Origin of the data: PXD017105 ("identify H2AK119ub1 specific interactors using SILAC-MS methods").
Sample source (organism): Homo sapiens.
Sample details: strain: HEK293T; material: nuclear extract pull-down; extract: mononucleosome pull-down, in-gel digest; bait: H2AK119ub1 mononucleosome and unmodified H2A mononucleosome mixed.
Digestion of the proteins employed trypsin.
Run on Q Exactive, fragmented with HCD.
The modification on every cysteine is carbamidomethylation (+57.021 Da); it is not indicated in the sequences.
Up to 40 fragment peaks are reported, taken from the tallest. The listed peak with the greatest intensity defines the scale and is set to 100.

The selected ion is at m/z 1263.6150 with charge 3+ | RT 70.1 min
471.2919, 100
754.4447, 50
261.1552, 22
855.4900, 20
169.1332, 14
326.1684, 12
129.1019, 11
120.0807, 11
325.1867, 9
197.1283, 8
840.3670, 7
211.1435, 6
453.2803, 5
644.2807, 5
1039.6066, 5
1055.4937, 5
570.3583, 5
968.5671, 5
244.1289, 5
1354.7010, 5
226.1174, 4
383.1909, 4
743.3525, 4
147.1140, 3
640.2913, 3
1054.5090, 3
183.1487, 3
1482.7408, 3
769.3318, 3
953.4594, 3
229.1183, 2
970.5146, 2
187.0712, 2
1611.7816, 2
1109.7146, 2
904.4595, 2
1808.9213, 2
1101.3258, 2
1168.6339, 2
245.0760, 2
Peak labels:
471.2919	y4
754.4447	y7
261.1552	y2
855.4900	y8
169.1332	int. PV-CO
326.1684	int. PVE
129.1019	y1-H2O
120.0807	imm F
325.1867	int. PIN
197.1283	int. PV
211.1435	int. PI
453.2803	y4-H2O
644.2807	b7
1039.6066	y10
570.3583	y5
968.5671	y9
244.1289	y2-NH3
1354.7010	y13
226.1174	int. GAP
383.1909	int. PVEG
743.3525	b8
147.1140	y1
183.1487	int. PI-CO
229.1183	int. DL
970.5146	b10
187.0712	int. EG
1611.7816	y16
904.4595	y18++
1808.9213	y35++
1168.6339	y11
245.0760	int. DE
Proposed peptides:
* GDLDTAAVKVEFDEEFSGAPVEGAGEEALTPSVPINK	0.90
Theoretical neutral mass: 3787.8316 Da
Precursor mass error: -2.2 ppm
Share of listed intensity explained: 92%
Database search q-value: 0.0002
Neutral mass: 3787.823 Da
Order taken from the database: G1-D2, L3-A7, K9-V10, E11-A19, P20-V21, E22-A24, G25-E26, P31-S32, P34-I35